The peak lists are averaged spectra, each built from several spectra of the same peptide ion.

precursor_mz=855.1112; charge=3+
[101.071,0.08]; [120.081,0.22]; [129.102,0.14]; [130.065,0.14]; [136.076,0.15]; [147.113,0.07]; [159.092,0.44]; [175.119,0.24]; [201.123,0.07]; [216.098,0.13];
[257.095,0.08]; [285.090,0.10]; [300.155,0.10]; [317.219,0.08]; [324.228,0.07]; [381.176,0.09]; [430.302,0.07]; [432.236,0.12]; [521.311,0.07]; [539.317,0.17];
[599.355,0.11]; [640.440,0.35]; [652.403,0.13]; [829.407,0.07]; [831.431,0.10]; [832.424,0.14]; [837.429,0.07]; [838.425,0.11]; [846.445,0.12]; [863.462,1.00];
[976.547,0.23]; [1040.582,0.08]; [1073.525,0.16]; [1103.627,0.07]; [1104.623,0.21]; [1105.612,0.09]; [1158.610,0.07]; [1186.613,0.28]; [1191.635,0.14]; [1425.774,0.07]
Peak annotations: y1+ (175.12) | y7+ (863.46) | y7++ (432.24) | y8+ (976.55) | y10+ (1191.64) | b7+ (829.41) | b9+ (1073.53) | b10+ (1186.61) | y7-NH3+ (846.45) | a2+ (201.12) | a10+ (1158.61) | int(SQ) (216.10) | imm(Q) (101.07) | imm(F) (120.08) | imm(W) (159.09)
Peptide: IDSVEREPFIWSQLPTEFTIR, 90%
Calculated mass: 2562.3118 Da; Backbone bonds with an ion: 7 of 20

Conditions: The biological source of the sample is Escherichia coli. Fragment ions were generated by HCD.